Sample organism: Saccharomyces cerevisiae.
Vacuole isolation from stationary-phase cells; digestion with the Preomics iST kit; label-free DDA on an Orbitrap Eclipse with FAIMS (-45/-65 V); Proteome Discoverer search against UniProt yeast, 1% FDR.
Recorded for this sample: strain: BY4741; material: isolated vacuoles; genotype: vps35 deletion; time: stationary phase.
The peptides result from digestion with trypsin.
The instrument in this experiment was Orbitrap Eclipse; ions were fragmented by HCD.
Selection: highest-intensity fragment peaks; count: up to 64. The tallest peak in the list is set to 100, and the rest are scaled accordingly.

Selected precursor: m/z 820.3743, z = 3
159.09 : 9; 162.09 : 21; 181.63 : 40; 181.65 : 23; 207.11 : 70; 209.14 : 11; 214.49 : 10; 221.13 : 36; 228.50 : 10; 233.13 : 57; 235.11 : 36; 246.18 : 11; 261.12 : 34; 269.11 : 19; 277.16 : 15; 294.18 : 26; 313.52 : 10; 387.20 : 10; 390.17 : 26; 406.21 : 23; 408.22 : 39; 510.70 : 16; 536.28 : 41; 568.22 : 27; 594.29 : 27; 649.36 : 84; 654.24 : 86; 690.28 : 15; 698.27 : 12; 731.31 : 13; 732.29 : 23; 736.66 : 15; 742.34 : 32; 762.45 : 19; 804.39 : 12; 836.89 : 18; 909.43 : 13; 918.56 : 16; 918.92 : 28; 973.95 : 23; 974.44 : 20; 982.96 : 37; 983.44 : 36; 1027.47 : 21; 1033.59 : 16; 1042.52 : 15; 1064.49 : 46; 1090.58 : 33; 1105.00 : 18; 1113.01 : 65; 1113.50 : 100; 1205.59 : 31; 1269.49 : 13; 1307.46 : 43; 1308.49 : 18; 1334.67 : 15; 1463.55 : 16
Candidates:
  FSPYEYSHNEDGDVGILQNFK (almost certain)
Modifications: none
Precursor error: -2.7 ppm
Bonds covered: 12 of 20
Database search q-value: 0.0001
Order not shown by the fragments: F1-S2, E5-Y6, S7-N9, E10-D11, G12-D13, V14-G15, F20-K21
Annotation:
- 294.18: y2
- 408.22: y3
- 536.28: y4
- 649.36: y5
- 762.45: y6
- 918.56: y8
- 1090.58: y10
- 1334.67: y12
- 836.89: y15++
- 982.96: y17++
- 1064.49: y18++
- 1113.01: y19++
- 742.34: y19+++
- 235.11: b2
- 277.16: y2-NH3
- 909.43: y16-H2O++
- 973.95: y17-H2O++
- 974.44: y17-NH3++
- 207.11: a2
- 390.17: PYE internal
- 1113.50: y19++ isotope